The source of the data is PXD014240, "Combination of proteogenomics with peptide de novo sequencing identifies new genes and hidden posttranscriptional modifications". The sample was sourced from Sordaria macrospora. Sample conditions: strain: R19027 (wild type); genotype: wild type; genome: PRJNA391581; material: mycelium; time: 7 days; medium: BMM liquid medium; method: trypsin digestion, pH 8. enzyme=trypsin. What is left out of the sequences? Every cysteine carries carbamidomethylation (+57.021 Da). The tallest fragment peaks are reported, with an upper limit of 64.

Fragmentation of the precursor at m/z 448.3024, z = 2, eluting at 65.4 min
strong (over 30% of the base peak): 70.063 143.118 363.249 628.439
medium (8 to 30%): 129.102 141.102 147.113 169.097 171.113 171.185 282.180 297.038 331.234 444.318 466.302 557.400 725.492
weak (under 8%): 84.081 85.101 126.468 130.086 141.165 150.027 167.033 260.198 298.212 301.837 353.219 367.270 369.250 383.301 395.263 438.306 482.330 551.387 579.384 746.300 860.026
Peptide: GLPALLALK (prob. 0.99)
Molecular formula: C43H78N10O10 | Theoretical neutral mass: 894.5902 Da | Matched intensity: 86% | Bond coverage: 7 of 8 | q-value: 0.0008 | Taxon: Sordaria macrospora
Peak assignments: 70.063 immonium P | 84.081 immonium K-NH3 | 129.102 y1-H2O | 130.086 y1-NH3 | 141.102 int. PA-CO | 143.118 a2 | 147.113 y1 | 169.097 int. PA | 171.113 b2 | 260.198 y2 | 282.180 int. LPA | 298.212 int. ALL | 331.234 y3 | 363.249 y7²⁺ | 369.250 int. ALLA | 395.263 int. LPAL | 444.318 y4 | 466.302 int. PALLA | 557.400 y5 | 579.384 int. PALLAL | 628.439 y6 | 725.492 y7